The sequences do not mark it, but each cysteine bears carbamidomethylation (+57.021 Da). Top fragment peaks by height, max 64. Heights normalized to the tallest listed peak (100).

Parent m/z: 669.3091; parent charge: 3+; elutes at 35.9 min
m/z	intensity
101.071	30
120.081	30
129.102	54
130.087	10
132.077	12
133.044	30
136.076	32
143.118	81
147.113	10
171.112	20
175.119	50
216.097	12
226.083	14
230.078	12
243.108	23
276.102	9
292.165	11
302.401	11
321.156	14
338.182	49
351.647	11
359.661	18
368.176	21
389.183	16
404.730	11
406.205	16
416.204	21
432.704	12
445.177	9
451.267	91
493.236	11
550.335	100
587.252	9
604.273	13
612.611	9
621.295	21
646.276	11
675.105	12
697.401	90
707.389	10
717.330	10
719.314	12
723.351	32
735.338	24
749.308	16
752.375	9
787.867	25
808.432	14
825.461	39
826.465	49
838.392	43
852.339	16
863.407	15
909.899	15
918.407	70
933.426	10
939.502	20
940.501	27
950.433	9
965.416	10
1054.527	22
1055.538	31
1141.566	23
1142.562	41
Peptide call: AVCTESGWRPLPSCEEK (prob. 90%)
Modified residues: only the fixed ones | Precursor mass error: +1.1 ppm | Explained intensity: 26% | Bonds covered: 6 of 16 | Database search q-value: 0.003 | Protein: Complement factor H (CFH, P08603) | Protein's organism: Homo sapiens | Cleavage: one end was not made by the enzyme
Fragment annotation:
143.12  a2+
918.41  y15++
129.10  y1-H2O+
838.39  y14++
723.35  y12++
133.04  immonium C(cam)
787.87  y13++
171.11  b2+
749.31  y6+
909.90  y15-NH3++
147.11  y1+
130.09  y1-NH3+
612.61  y15+++

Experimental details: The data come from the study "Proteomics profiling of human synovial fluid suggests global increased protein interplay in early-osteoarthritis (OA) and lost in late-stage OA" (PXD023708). The material is from Homo sapiens. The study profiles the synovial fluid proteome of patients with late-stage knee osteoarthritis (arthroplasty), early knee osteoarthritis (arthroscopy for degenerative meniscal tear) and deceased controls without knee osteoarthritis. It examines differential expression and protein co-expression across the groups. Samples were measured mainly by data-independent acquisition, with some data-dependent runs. Sample details: material: synovial fluid; clinical group: knee osteoarthritis. Proteins were proteolysed with trypsin. Fragmentation was carried out by HCD, with Q Exactive HF-X as the instrument.